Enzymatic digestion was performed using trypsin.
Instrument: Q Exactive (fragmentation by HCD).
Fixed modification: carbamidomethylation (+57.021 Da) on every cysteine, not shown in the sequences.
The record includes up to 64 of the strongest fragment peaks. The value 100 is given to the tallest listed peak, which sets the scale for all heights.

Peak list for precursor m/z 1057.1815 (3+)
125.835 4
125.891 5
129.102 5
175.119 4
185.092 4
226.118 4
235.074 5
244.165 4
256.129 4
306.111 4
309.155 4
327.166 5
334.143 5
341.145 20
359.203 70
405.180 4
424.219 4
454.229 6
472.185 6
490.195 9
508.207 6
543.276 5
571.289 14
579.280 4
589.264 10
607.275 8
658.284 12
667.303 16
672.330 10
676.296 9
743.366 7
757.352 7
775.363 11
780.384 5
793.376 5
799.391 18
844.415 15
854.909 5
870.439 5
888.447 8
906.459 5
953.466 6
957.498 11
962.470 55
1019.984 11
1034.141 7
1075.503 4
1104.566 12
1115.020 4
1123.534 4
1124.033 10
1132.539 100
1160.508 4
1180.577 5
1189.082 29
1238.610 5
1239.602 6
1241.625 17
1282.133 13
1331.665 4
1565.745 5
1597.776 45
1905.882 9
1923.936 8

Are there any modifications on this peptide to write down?
Yes. What should be reported: oxidation on M5.

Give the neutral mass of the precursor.
Taking the proton mass 1.00728 off the m/z and then multiplying by 3 gives 3168.523 Da.

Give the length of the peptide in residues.
Its length is 29 residues.

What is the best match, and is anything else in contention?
{"TTASM[+15.9949]VSVLPQDPTQPCVHFLTATPDPSR": "near certain, 99%"}

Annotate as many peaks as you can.
y1 (175.119), b2-H2O (185.092), internal PQ (226.118), internal SM[+15.9949] (235.074), b3-H2O (256.129), internal ASM[+15.9949] (306.111), internal PTQ-H2O (309.155), internal PTQ (327.166), internal SM[+15.9949]V (334.143), internal PQD (341.145), y3 (359.203), internal ASM[+15.9949]V (405.180), internal PTQP (424.219), internal LPQD (454.229), b5-H2O (490.195), b5 (508.207), b6-CH4SO (543.276), a6 (579.280), b6-H2O (589.264), b6 (607.275), internal PQDPTQ (667.303), y6 (672.330), b7-H2O (676.296), y7 (743.366), b8-H2O (775.363), b8 (793.376), y14^2 (799.391), y8 (844.415), y15-NH3^2 (854.909), b9-H2O (888.447), b9 (906.459), y17-H2O^2 (953.466), y9 (957.498), y17^2 (962.470), y18^2 (1019.984), y19-NH3^2 (1075.503), y10 (1104.566), y20-H2O^2 (1123.534), y20-NH3^2 (1124.033), y20^2 (1132.539), y21-NH3^2 (1180.577), y21^2 (1189.082), y22^2 (1238.610), y11 (1241.625), y23^2 (1282.133), y24^2 (1331.665), y14 (1597.776), y17 (1923.936)

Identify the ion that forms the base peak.
mz=1132.539; ion=y20^2; description=the last 20 residues (PQDPTQPCVHFLTATPDPSR), charge 2+

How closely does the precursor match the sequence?
The expected m/z is 1057.1813, making the error +0.2 ppm.